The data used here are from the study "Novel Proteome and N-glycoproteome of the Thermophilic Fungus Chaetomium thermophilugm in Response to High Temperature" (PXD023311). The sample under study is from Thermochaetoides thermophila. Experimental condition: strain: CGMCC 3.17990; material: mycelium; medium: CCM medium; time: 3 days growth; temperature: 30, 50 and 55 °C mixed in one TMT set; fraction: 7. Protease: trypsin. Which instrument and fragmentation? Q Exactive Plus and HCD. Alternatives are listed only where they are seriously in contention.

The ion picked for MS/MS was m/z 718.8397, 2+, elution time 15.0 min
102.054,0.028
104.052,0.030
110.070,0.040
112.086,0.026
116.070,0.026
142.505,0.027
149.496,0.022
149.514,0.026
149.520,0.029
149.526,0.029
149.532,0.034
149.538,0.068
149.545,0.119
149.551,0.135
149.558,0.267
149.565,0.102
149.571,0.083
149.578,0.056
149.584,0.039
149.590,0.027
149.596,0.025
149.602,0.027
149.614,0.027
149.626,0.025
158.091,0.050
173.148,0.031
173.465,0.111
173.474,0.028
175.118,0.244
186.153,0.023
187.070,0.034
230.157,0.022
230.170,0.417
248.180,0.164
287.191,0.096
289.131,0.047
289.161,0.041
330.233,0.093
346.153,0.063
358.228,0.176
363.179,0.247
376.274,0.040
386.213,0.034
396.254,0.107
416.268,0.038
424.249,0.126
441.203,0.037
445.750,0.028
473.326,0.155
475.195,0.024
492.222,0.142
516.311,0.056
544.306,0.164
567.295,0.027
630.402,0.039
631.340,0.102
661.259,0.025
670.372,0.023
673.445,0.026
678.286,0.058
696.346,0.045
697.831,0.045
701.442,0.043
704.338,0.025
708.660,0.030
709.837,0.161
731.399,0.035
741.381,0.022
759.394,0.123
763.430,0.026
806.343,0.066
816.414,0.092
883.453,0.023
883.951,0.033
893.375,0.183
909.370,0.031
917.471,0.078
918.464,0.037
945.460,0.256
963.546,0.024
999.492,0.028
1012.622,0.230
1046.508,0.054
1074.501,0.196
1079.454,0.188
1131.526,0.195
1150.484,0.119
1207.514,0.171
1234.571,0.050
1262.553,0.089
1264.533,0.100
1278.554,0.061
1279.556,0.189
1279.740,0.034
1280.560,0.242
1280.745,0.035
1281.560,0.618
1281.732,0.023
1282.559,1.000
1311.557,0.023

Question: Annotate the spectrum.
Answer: whole tag (230.170), b7 (945.460), y3 (363.179), y1 (175.118), b8 (1074.501), b9 (1131.526), y9 (1079.454), y8 (893.375), b2 (358.228), b3 (544.306), precursor-H2O 2+ (709.837), y4 (492.222), b5 (759.394), y10 (1150.484), b4 (631.340), b1 (287.191), a2 (330.233), b6 (816.414), b10 (1262.553), y7 (806.343), y3-NH3 (346.153), y6 (678.286), a3 (516.311), a8 (1046.508), a10 (1234.571), y1-NH3 (158.091), y2-NH3 (289.131), a5 (731.399), imm. M (104.052), imm. E (102.054), imm. R-NH3 (112.086), y6-NH3 (661.259), y4-NH3 (475.195), b5-H2O (741.381)

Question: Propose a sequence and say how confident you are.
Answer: (tmt)-GAWSQGEEGMR [99%]

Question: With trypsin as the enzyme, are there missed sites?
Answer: None.